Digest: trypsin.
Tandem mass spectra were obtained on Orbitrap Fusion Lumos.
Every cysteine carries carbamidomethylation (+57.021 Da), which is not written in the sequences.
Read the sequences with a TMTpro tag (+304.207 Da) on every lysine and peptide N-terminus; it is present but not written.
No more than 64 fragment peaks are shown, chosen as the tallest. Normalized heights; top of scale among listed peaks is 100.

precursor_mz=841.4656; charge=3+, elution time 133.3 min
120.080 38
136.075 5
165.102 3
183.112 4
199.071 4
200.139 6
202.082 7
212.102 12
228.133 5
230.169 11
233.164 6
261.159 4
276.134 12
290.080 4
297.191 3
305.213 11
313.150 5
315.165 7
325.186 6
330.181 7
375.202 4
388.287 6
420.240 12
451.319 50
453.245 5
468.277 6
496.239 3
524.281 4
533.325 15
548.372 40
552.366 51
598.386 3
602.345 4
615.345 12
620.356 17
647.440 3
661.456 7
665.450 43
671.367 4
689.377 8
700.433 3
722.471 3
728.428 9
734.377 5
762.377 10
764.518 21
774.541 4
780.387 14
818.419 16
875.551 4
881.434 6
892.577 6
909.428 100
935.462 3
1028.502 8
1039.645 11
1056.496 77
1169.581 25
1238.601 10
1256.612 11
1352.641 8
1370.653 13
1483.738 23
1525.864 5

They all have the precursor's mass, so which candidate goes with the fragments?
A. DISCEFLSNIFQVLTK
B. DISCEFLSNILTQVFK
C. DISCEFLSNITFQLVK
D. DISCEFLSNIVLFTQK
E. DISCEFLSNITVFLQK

A, that is, DISCEFLSNIFQVLTK.

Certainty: 0.99
Annotated peaks: 451.32 (y1), 552.37 (y2), 665.45 (y3), 764.52 (y4), 892.58 (y5), 1039.65 (y6), 420.24 (b1), 533.33 (b2), 620.36 (b3), 780.39 (b4), 909.43 (b5), 1056.50 (b6), 1169.58 (b7), 1256.61 (b8), 1370.65 (b9), 1483.74 (b10), 647.44 (y3-H2O), 875.55 (y5-NH3), 602.35 (b3-H2O), 762.38 (b4-H2O), 1238.60 (b8-H2O), 1352.64 (b9-H2O), 881.43 (a5), 1028.50 (a6), 200.14 (int NI-CO), 202.08 (int SN), 228.13 (int NI), 233.16 (int FL-CO), 261.16 (int FL), 276.13 (int FQ), 290.08 (int CE), 315.17 (int LSN), 375.20 (int NIF), 120.08 (Imm-F), 305.21 (tag ion)